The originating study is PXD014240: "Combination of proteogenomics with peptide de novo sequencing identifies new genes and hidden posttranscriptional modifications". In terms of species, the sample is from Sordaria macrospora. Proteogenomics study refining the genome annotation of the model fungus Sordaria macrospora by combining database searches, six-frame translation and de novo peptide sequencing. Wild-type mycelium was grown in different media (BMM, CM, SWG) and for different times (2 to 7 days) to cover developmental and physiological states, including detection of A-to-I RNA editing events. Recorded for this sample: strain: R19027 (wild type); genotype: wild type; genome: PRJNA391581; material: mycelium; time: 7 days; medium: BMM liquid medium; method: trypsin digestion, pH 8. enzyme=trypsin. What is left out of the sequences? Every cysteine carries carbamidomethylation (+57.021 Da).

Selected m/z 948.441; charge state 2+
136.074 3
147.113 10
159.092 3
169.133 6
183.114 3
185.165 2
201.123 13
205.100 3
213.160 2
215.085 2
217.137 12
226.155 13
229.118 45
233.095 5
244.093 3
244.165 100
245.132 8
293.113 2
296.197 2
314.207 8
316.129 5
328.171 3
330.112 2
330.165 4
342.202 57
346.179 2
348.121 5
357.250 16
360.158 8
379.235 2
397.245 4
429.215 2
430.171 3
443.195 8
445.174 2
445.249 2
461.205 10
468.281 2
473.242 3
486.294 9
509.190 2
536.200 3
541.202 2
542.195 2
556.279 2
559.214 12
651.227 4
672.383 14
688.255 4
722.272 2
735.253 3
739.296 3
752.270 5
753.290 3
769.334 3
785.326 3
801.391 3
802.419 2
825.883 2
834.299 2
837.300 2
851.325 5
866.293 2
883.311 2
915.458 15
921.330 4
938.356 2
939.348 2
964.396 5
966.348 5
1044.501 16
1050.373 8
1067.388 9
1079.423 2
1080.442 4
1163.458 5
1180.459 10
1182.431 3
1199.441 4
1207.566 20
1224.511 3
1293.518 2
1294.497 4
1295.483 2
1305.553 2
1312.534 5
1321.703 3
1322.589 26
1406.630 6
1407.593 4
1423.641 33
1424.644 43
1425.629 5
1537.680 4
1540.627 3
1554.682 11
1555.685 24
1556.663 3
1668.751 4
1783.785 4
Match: IDIMTDYENEWEIPK
Posterior probability: 0.99
Runners-up: none found
Calculated monoisotopic mass: 1894.8659 Da
Cleavages seen: 12 of 14
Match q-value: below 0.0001
Source protein: Multicopper oxidase (SMACR_03042, A0A8S8ZTW7)
Protein's organism: Sordaria macrospora
Fragment annotation: 136.074 (imm Y) | 147.113 (y1) | 159.092 (imm W) | 201.123 (a2) | 205.100 (internal-MT-CO) | 215.085 (internal-MT-H2O) | 217.137 (internal-IM-CO) | 226.155 (y2-H2O) | 229.118 (b2) | 233.095 (internal-MT) | 244.093 (internal-EN) | 244.165 (y2) | 245.132 (internal-IM) | 293.113 (internal-YE) | 314.207 (a3) | 316.129 (internal-EW) | 328.171 (internal-IMT-H2O) | 330.112 (internal-MTD-H2O) | 342.202 (b3) | 346.179 (internal-IMT) | 348.121 (internal-MTD) | 357.250 (y3) | 360.158 (internal-DIM) | 429.215 (internal-WEI) | 430.171 (internal-NEW) | 445.174 (internal-EWE) | 445.249 (a4) | 461.205 (internal-DIMT) | 468.281 (y4-H2O) | 473.242 (b4) | 486.294 (y4) | 509.190 (internal-TDYE) | 536.200 (internal-YENE) | 556.279 (b5-H2O) | 559.214 (internal-ENEW) | 769.334 (y12-NH3^2+) | 915.458 (y7) | 1044.501 (y8) | 1207.566 (y9) | 1224.511 (b10) | 1305.553 (y10-NH3) | 1322.589 (y10) | 1423.641 (y11) | 1424.644 (y11 isotope) | 1554.682 (y12)